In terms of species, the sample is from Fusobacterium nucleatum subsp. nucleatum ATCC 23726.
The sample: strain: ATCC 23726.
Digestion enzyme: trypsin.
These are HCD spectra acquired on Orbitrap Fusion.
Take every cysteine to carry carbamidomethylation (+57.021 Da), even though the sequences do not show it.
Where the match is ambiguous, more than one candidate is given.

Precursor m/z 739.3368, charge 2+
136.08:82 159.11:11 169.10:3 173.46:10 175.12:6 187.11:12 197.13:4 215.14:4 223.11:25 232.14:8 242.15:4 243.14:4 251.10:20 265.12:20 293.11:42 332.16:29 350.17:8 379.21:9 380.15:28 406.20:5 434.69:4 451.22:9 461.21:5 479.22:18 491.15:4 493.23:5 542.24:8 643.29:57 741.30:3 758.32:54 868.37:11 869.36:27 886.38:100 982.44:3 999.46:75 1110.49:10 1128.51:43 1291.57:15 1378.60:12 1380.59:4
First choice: VSYEIQDTM[Dioxidation]FGR 90%
Modified residues: dioxidation on M9
Error: +2.4 ppm
Explained intensity: 97%
Source protein: DNA-directed RNA polymerase subunit alpha (rpoA, Q8RE44)
Position in protein: 178-189
Order taken from the database: none
Identified fragments: y7 at 886.38, Imm-Y at 136.08, y8 at 999.46, y5 at 643.29, y6 at 758.32, y9 at 1128.51, internal YE at 293.11, b3-H2O at 332.16, internal SYE at 380.15, y7-NH3 at 869.36, internal SY-CO at 223.11, internal SY at 251.10, internal YE-CO at 265.12, b4 at 479.22, y10 at 1291.57, b2 at 187.11, y11 at 1378.60, a2 at 159.11, y7-H2O at 868.37, y9-H2O at 1110.49, y3 at 379.21, a4 at 451.22, y2 at 232.14, y4 at 542.24, b3 at 350.17, y1 at 175.12, internal YEI at 406.20, internal SYEI at 493.23, b4-H2O at 461.21, internal IQ at 242.15, internal EI-CO at 215.14, y7-H2O(2+) at 434.69, internal EI at 243.14, y6-NH3 at 741.30, y8-NH3 at 982.44, b2-H2O at 169.10